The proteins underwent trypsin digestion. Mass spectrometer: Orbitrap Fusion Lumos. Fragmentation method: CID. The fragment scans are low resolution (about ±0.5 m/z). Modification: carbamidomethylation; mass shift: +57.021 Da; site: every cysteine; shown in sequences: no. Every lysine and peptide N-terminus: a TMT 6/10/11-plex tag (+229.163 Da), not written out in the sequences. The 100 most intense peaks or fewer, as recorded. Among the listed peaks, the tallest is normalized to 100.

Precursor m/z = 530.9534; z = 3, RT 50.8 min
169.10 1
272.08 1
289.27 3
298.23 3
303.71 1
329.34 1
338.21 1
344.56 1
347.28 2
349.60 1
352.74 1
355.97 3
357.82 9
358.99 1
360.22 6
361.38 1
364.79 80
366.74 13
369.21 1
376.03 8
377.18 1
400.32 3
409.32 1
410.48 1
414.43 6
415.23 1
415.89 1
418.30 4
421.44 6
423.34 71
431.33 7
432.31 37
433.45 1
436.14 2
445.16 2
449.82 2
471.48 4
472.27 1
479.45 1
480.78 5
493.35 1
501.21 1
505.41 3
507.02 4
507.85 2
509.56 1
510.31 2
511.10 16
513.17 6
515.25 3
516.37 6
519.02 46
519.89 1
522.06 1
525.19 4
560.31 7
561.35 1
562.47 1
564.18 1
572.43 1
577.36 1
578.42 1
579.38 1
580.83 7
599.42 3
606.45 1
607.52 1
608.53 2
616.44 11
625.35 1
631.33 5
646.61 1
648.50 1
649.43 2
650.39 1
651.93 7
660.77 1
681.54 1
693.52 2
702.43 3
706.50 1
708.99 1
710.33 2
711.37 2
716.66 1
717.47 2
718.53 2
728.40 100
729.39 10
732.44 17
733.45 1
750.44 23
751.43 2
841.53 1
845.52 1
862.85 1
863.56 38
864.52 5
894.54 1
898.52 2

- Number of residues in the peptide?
  A total of 13 residues.

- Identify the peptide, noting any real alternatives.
  FQGSTLPAEAANR
Reliability: near certain

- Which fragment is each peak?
  - 289.27: y(2)+
- 360.22: y(3)+
- 361.38: y(3)+ M+1
- 364.79: y(7)++
- 376.03: b(5)++
- 421.44: y(8)++
- 423.34: b(6)-H2O++
- 431.33: y(4)+
- 432.31: b(6)++
- 480.78: b(7)++
- 505.41: b(2)+
- 515.25: y(10)++
- 516.37: b(8)++
- 560.31: y(5)+
- 561.35: y(5)+ M+1
- 580.83: b(9)++
- 616.44: b(10)++
- 649.43: b(4)+
- 650.39: b(4)+ M+1
- 651.93: b(11)++
- 711.37: y(7)-NH3+
- 728.40: y(7)+
- 729.39: y(7)+ M+1
- 732.44: b(5)-H2O+
- 733.45: b(5)-H2O+ M+1
- 750.44: b(5)+
- 751.43: b(5)+ M+1
- 863.56: b(6)+
- 864.52: b(6)+ M+1

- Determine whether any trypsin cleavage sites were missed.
  None were missed.

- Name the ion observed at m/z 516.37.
  Peak at m/z 516.37, assigned b(8)++: the first 8 residues (FQGSTLPA), charge 2+.

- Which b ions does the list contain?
  b2, b4, b5, b6, b7, b8, b9, b10 and b11.